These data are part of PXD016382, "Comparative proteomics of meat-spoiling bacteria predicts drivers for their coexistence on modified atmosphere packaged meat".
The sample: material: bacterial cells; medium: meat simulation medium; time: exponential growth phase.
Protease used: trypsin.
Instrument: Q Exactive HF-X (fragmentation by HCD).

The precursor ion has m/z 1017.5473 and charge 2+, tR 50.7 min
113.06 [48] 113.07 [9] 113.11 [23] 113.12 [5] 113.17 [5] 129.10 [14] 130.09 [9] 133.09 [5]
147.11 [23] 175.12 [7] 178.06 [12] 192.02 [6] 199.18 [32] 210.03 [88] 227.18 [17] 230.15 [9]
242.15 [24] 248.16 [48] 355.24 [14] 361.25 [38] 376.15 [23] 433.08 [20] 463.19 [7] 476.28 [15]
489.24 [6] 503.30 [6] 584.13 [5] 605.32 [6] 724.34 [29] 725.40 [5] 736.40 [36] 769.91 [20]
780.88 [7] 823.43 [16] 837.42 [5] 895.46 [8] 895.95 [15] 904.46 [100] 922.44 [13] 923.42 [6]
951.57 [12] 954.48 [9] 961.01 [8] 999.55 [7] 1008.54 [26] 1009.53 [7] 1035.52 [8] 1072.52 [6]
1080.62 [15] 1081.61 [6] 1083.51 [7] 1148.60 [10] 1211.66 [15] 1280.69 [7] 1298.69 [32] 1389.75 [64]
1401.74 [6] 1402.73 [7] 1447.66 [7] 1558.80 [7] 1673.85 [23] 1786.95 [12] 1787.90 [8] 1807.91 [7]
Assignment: ILPGDRVTVEMSPYDLTK, almost certain
Elemental formula: C90H148N22O29S | Intensity explained: 55% | Taxon: Leuconostoc gelidum | Residues whose order the peaks leave open: P3-D5, R6-V9, P13-Y14
Interpreted peaks: 129.10 -> y1-H2O+; 130.09 -> y1-NH3+; 147.11 -> y1+; 199.18 -> a2+; 227.18 -> b2+; 230.15 -> y2-H2O+; 248.16 -> y2+; 361.25 -> y3+; 376.15 -> PYD internal; 463.19 -> SPYD internal; 476.28 -> y4+; 489.24 -> PYDL internal; 736.40 -> y6+; 769.91 -> y13++; 823.43 -> y7+; 837.42 -> b15++; 895.46 -> y16-H2O++; 895.95 -> y16-NH3++; 904.46 -> y16++; 951.57 -> b9+; 961.01 -> y17++; 1008.54 -> precursor-H2O++; 1080.62 -> b10+; 1083.51 -> y9+; 1211.66 -> b11+; 1280.69 -> b12-H2O+; 1298.69 -> b12+; 1558.80 -> b14+; 1673.85 -> b15+; 1807.91 -> y16+